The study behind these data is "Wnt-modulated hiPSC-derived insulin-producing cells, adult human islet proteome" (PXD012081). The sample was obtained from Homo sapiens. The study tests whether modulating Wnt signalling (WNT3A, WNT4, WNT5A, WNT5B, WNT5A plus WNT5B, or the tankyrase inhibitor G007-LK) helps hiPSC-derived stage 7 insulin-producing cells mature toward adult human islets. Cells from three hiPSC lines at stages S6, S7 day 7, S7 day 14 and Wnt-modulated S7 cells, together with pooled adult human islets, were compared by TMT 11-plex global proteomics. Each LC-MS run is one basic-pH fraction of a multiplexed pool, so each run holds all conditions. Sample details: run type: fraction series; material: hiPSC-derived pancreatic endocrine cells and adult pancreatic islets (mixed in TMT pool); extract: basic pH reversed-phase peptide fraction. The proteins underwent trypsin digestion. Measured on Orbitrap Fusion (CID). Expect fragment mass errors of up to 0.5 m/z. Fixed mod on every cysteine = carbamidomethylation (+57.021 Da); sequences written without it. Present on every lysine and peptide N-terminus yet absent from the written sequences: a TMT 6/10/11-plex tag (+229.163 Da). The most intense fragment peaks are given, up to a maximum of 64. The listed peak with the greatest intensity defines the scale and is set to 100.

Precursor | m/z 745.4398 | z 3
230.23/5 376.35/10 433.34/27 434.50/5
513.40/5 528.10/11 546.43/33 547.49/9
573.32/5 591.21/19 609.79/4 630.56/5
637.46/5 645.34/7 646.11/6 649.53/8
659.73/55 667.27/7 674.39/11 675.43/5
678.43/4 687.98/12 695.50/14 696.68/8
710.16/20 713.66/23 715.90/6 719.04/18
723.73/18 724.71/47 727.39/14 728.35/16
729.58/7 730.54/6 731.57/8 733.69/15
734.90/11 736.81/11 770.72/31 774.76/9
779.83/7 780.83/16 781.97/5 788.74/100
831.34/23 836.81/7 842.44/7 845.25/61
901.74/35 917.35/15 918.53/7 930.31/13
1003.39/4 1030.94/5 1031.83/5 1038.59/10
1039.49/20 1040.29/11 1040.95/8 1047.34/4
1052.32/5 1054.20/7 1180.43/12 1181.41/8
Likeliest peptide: LRPVPPYQHEEIIGK (confidence 99%)
Modifications: only the fixed ones
Monoisotopic mass: 2233.2989 Da
Precursor mass error: -0.6 ppm
Matched intensity: 49%
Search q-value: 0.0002
Taxon: Homo sapiens
Precursor neutral mass: 2233.298 Da
Residues the ladder does not order: L1-V4, P5-Q8, E10-I12
Annotation:
230.23/5 [unassigned] 376.35/10 [y1] 433.34/27 [y2] 434.50/5 [y2 13C]
513.40/5 [unassigned] 528.10/11 [y7++] 546.43/33 [y3] 547.49/9 [y3 13C]
573.32/5 [unassigned] 591.21/19 [b8++] 609.79/4 [unassigned] 630.56/5 [unassigned]
637.46/5 [unassigned] 645.34/7 [unassigned] 646.11/6 [unassigned] 649.53/8 [unassigned]
659.73/55 [b9++ or y4] 667.27/7 [unassigned] 674.39/11 [unassigned] 675.43/5 [unassigned]
678.43/4 [b4-NH3] 687.98/12 [unassigned] 695.50/14 [b4] 696.68/8 [b4 13C]
710.16/20 [unassigned] 713.66/23 [unassigned] 715.90/6 [unassigned] 719.04/18 [unassigned]
723.73/18 [unassigned] 724.71/47 [unassigned] 727.39/14 [unassigned] 728.35/16 [unassigned]
729.58/7 [unassigned] 730.54/6 [unassigned] 731.57/8 [unassigned] 733.69/15 [unassigned]
734.90/11 [unassigned] 736.81/11 [unassigned] 770.72/31 [y11++] 774.76/9 [unassigned]
779.83/7 [unassigned] 780.83/16 [unassigned] 781.97/5 [unassigned] 788.74/100 [b11++ or y5]
831.34/23 [unassigned] 836.81/7 [unassigned] 842.44/7 [unassigned] 845.25/61 [b12++]
901.74/35 [b13++] 917.35/15 [y6] 918.53/7 [y6 13C] 930.31/13 [b14++]
1003.39/4 [unassigned] 1030.94/5 [unassigned] 1031.83/5 [unassigned] 1038.59/10 [unassigned]
1039.49/20 [unassigned] 1040.29/11 [unassigned] 1040.95/8 [unassigned] 1047.34/4 [unassigned]
1052.32/5 [unassigned] 1054.20/7 [unassigned] 1180.43/12 [unassigned] 1181.41/8 [unassigned]